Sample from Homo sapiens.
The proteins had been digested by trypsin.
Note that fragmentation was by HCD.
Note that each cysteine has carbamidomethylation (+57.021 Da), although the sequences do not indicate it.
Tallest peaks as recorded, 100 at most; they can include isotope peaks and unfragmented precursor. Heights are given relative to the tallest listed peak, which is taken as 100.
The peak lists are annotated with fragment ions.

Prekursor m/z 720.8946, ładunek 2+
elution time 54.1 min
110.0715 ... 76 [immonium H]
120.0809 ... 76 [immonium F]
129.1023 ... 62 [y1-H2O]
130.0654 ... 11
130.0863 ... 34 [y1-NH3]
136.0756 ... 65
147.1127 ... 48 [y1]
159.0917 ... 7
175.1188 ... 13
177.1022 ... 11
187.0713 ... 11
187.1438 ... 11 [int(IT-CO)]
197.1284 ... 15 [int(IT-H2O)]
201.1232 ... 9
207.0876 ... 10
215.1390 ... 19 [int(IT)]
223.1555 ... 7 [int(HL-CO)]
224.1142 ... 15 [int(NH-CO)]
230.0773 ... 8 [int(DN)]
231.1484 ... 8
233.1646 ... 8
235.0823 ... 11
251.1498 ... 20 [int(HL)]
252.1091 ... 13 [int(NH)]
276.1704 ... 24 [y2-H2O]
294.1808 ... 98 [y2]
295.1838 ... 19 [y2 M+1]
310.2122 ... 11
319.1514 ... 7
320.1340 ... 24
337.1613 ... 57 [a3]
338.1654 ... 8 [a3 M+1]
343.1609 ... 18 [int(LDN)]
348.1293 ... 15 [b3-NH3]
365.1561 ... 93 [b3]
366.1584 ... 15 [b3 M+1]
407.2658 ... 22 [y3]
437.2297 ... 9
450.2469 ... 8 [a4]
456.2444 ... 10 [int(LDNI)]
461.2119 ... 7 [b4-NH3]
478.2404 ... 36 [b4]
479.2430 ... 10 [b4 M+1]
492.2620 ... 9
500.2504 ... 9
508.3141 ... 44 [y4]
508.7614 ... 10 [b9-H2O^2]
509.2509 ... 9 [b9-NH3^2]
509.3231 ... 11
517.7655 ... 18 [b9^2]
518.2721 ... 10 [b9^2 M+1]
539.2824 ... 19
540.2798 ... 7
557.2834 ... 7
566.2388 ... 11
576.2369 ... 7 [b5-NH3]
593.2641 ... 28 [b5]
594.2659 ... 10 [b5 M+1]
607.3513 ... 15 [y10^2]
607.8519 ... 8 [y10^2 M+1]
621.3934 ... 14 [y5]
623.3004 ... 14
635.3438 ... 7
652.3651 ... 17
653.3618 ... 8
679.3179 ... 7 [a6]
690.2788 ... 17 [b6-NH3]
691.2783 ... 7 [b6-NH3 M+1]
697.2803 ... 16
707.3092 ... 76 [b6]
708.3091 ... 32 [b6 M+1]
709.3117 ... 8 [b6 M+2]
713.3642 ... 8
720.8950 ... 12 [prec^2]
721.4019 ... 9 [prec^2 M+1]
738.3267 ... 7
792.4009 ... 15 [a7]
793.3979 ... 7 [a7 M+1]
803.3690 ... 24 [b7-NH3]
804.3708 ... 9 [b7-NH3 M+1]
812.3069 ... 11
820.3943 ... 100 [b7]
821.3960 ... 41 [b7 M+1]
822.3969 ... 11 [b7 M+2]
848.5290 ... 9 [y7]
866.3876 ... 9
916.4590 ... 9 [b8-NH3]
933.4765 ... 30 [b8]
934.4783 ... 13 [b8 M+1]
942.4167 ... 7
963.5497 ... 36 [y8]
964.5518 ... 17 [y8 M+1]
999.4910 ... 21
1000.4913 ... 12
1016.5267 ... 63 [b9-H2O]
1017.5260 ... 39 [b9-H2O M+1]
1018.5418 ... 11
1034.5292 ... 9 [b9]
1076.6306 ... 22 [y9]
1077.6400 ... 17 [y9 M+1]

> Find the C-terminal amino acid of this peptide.
Lysine [K].

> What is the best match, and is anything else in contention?
(ac)-ANHLDNIITIFK
Probability correct: 0.99